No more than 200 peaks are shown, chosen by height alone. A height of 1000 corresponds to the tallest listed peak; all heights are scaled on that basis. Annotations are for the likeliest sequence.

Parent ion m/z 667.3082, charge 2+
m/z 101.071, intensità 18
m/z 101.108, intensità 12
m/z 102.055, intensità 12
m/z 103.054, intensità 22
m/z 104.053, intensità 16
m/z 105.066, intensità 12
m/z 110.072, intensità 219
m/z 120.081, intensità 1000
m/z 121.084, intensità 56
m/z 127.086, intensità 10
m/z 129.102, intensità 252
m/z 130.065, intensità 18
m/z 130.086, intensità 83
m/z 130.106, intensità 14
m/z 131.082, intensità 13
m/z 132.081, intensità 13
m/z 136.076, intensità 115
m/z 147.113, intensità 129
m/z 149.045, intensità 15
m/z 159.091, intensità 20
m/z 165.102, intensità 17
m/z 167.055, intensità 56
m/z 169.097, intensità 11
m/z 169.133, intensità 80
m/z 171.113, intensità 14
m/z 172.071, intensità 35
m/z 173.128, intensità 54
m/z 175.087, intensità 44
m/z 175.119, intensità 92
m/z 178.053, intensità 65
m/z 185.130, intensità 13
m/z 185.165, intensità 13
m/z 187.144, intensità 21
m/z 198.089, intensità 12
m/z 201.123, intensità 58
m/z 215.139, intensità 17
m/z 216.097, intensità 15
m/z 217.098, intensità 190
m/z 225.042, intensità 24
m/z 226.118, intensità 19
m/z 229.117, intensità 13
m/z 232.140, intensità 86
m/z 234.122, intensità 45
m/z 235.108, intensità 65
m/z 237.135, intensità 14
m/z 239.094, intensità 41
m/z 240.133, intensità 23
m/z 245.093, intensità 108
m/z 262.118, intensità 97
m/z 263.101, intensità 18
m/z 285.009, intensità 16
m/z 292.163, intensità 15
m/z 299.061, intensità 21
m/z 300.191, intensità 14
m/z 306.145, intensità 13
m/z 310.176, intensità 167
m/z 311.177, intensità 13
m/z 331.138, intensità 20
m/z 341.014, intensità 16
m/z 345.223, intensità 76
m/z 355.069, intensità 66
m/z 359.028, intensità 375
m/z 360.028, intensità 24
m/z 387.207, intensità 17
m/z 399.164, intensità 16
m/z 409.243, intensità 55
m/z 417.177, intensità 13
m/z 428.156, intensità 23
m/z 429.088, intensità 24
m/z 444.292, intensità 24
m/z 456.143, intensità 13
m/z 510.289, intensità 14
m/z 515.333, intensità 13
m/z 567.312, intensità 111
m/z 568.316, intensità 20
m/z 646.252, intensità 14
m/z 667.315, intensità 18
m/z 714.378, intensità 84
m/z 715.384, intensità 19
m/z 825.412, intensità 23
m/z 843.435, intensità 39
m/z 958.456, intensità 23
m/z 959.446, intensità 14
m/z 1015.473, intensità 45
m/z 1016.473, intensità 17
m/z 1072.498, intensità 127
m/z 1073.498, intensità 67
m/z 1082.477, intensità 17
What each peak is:
y1+ +K	147.113
y2+ +Y	310.176
y3+ +V	409.243
y4+ +T	510.289
y5+ +G	567.312
y6+ +F	714.378
y7+ +E	843.435
y8+ +D	958.456
y9+ +G	1015.473
y10+ +G	1072.498
b2+ +FN	262.118
y1-H2O+	129.102
y1-NH3+	130.086
y2-H2O+	292.163
y7-H2O+	825.412
b2-NH3+	245.093
a2+	234.122
int NG	172.071
int TV-CO	173.128
int TV	201.123
int FGT	306.145
imm(K)	101.108
imm(E)	102.055
imm(F)	120.081
imm(Y)	136.076
imm(F) isotope	121.084
y1-H2O+ isotope	130.106
y2+ isotope	311.177
y5+ isotope	568.316
y6+ isotope	715.384
y9+ isotope	1016.473
y10+ isotope	1073.498
Ranked matches:
1) FNGGDEFGTVYK: 0.99
PTMs: none
Elemental formula: C61H84N14O20
Calculated mass: 1332.5986 Da
Intensity explained: 57%
Backbone bonds with an ion: 10 of 11
Protein match: Uncharacterized protein (DPMN_031324, A0A9D4RH80)
Residues: 159-170
Precursor neutral mass: 1332.602 Da
Residues the ladder does not order: F1-N2

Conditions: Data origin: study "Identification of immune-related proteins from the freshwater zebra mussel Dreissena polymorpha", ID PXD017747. This sample is of Dreissena polymorpha origin. Protease: trypsin. What were the spectra measured on? Q Exactive HF.